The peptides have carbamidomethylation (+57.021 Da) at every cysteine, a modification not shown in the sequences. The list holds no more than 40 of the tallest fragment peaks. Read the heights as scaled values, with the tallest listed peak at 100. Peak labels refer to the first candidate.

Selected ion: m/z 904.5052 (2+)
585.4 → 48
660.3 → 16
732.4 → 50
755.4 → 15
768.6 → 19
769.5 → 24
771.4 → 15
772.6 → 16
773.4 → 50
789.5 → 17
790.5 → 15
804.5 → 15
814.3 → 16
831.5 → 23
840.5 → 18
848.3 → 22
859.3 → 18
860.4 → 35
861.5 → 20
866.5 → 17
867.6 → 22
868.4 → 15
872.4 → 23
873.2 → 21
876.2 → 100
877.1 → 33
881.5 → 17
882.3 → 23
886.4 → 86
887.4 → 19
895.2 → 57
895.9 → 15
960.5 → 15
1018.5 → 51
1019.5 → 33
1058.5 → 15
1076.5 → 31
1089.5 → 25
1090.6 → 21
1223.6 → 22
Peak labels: y5 = 585.4, y6 = 732.4, y7 = 831.5, y8 = 960.5, b9 = 848.3, b11 = 1076.5, b12 = 1223.6, b11-18 = 1058.5, prec-18^2 = 895.2
Assignment: SALSSLFAAEVFPTVIR
Posterior probability: 0.80
Next best: another sequence or form, 0.20
Neutral mass: 1806.996 Da

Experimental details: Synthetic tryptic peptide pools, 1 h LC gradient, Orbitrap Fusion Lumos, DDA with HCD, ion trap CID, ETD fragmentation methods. The sample: run type: standard; material: synthetic tryptic peptide pool. The peptide ions were fragmented by CID. Fragment tolerance: 0.5 m/z. Source: synthetic peptides.